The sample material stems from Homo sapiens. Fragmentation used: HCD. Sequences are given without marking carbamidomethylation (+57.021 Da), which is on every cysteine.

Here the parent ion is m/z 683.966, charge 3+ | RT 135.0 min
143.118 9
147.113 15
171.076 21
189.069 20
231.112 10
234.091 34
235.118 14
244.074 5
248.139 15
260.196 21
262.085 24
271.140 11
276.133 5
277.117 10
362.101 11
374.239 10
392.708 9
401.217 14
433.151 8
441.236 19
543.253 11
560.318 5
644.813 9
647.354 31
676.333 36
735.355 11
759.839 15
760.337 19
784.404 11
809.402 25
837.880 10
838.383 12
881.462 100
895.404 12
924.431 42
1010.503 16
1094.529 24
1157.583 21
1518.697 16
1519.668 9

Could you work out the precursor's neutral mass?
The expression (m/z − 1.00728) × 3 evaluates to 2048.876 Da.

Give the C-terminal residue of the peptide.
Lysine, K.

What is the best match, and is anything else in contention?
{"CTNGVDDMFEPHSWNLK": "99%"}

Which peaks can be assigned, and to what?
147.11: y1, 234.09: a2, 235.12: int(PH), 244.07: b2-H2O, 260.20: y2, 262.09: b2, 271.14: int(NGV), 277.12: int(FE), 362.10: int(DDM), 374.24: y3, 392.71: y6++, 433.15: b4, 441.24: y7++, 560.32: y4, 644.81: y10++, 647.35: y5, 735.36: int(PHSWNL), 759.84: y12++, 760.34: y12++ iso1, 784.40: y6, 837.88: y14++, 838.38: y14++ iso1, 881.46: y7, 1010.50: y8, 1157.58: y9

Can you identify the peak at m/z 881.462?
The ion observed at m/z 881.462 is y7. It represents the last 7 residues (PHSWNLK), charge 1+.